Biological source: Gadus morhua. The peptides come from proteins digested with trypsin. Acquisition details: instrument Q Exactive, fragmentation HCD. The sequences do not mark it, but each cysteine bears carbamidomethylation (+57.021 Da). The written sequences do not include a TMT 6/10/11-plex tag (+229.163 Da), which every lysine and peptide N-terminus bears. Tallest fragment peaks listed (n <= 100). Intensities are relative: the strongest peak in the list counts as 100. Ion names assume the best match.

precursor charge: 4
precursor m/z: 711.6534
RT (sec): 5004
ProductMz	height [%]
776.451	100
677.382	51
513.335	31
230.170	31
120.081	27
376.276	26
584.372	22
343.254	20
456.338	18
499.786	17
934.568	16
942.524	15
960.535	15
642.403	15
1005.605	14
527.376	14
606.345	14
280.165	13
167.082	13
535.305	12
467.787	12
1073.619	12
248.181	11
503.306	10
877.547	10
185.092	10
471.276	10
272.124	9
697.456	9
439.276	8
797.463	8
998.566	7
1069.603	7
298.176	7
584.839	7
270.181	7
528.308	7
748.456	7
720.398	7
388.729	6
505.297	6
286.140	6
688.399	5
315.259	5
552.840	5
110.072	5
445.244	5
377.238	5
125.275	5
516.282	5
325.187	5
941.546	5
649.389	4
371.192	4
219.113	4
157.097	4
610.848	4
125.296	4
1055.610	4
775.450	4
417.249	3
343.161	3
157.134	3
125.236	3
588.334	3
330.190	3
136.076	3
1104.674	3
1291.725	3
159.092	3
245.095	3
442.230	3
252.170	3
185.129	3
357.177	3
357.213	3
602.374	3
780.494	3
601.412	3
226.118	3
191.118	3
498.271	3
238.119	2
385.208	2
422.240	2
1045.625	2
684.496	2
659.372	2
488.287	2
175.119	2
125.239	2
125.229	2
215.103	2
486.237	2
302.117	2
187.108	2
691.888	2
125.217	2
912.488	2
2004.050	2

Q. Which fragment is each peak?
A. [(110.072, "immonium H"), (120.081, "immonium F"), (157.097, "internal PS-CO"), (157.134, "internal AI-CO"), (167.082, "internal PS-H2O"), (185.092, "internal PS"), (185.129, "internal AI"), (187.108, "internal DV-CO"), (191.118, "internal FA-CO"), (215.103, "internal DV"), (219.113, "internal FA"), (226.118, "internal AGP"), (230.170, "intact tag"), (245.095, "internal PM[Oxidation]"), (270.181, "internal VVA"), (272.124, "internal GDV"), (280.165, "internal PSI-H2O"), (286.140, "internal IGD"), (298.176, "internal PSI"), (302.117, "internal GPM[Oxidation]"), (325.187, "internal VAGP"), (357.177, "internal AIGD"), (371.192, "internal GDVV"), (376.276, "y1"), (377.238, "b1"), (385.208, "internal IGDV"), (439.276, "y6-CH4SO++"), (445.244, "internal PSIF"), (467.787, "y7-CH4SO++"), (471.276, "y6++"), (499.786, "y7++"), (503.306, "y8-CH4SO++"), (505.297, "b2"), (513.335, "y2"), (516.282, "internal PSIFA"), (535.305, "y8++"), (552.840, "y9-CH4SO++"), (584.372, "y3"), (584.839, "y9++"), (588.334, "b3-H2O"), (606.345, "b3"), (649.389, "a4"), (659.372, "b4-H2O"), (677.382, "b4"), (688.399, "y12-CH4SO++"), (691.888, "y11++"), (697.456, "y4"), (720.398, "y12++"), (748.456, "a5"), (776.451, "b5"), (780.494, "y5-CH4SO"), (877.547, "y6-CH4SO"), (934.568, "y7-CH4SO"), (941.546, "y6"), (960.535, "b7"), (998.566, "y7"), (1005.605, "y8-CH4SO"), (1045.625, "a8"), (1055.610, "b8-H2O"), (1069.603, "y8"), (1073.619, "b8"), (1104.674, "y9-CH4SO"), (1291.725, "b10")]

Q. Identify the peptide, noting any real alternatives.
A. FQTAVPSIFAIGDVVAGPM[Oxidation]LAHK
Confidence: 99%